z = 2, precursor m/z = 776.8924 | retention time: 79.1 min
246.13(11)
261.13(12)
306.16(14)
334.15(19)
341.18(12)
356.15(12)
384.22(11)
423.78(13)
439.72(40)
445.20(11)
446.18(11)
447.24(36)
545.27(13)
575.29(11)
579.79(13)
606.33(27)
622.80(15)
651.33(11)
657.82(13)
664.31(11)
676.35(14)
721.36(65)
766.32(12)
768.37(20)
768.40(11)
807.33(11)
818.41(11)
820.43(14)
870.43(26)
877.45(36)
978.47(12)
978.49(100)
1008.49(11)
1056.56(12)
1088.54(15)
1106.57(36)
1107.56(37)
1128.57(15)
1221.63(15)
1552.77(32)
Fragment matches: y5 (606.33); y6 (721.36); y7 (820.43); y8 (877.45); y9 (978.49); y10 (1106.57); b2 (334.15); b3 (447.24); b4 (575.29); b5 (676.35); y10-H2O (1088.54); y10-NH3^2 (545.27); a2 (306.16); p-NH3^2 (768.40)
Candidate: FWLQTGVDGFQVR - high
Elemental formula: C73H105N19O19
Monoisotopic mass: 1551.7834 Da
Precursor error: -8.5 ppm
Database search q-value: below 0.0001

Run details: The specimen is from Bos taurus. Sample details: material: pool of 4 embryos; time: 4-6 cell stage. Peptides were produced with trypsin as the protease. Tandem mass spectra were obtained on timsTOF.